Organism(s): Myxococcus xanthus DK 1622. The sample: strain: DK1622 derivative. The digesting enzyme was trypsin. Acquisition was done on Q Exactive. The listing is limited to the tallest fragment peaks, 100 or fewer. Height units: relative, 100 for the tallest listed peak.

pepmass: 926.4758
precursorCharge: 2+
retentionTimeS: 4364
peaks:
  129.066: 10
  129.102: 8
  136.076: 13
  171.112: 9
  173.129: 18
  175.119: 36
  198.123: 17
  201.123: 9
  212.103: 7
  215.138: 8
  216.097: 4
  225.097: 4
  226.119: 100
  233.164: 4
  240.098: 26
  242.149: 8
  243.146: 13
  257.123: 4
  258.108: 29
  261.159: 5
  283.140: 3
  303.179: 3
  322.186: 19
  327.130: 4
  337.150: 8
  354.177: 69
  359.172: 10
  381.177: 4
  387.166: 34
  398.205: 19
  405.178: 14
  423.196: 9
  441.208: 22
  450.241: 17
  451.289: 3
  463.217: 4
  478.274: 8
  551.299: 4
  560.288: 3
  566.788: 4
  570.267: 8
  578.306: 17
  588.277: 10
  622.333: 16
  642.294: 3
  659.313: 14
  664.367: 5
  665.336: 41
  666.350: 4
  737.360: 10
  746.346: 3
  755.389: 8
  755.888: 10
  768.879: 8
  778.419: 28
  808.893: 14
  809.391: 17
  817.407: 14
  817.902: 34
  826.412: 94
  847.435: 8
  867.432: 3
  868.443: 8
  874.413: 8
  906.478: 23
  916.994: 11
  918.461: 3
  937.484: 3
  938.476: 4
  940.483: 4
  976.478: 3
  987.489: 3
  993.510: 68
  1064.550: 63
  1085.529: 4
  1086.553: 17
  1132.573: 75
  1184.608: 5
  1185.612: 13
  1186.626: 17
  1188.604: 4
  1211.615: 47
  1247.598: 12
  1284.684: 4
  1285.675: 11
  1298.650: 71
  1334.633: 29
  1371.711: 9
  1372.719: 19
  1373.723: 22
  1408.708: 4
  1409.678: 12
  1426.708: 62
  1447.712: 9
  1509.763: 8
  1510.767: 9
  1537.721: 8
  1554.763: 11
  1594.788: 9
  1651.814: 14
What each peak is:
175.12: y1 +R
322.19: y2 +F
450.24: y3 +Q
578.31: y4 +Q
665.34: y5 +S
778.42: y6 +L
906.48: y7 +Q
993.51: y8 +S
1064.55: y9 +A
1211.62: y10 +F
1298.65: y11 +S
1426.71: y12 +Q
1554.76: y13 +Q
1651.81: y14 +P
826.41: y14 2+
201.12: b2 +SL
976.48: y8-NH3
1408.71: y12-H2O
1409.68: y12-NH3
768.88: y13-H2O 2+
817.41: y14-H2O 2+
817.90: y14-NH3 2+
173.13: a2
198.12: int PQ-CO
216.10: int QS
226.12: int PQ
242.15: int QL
257.12: int QQ
354.18: int PQQ
441.21: int PQQS
588.28: int PQQSF
659.31: int PQQSFA
Possible peptides:
* SLPQQSFASQLSQQFR - almost certain, 99%
Modifications: none
Formula: C81H126N24O26
Monoisotopic mass: 1850.9275 Da
Mass error: +5.1 ppm
Intensity explained: 58%
Bonds covered: 14 of 15
Protein match: Methyl-accepting chemotaxis protein (MXAN_6027, Q1CZL1)
Position in protein: 2-17
Observed mass: 1850.937 Da
Another precursor seems to contribute: EQFLSDPNALDATFQR/2 at m/z 926.45, with b2 258.11, y2 303.18, b3 405.18, y5 622.33, y6 737.36, y10 1132.57, y11 1247.60, y12 1334.63, y13 1447.71, y14 1594.79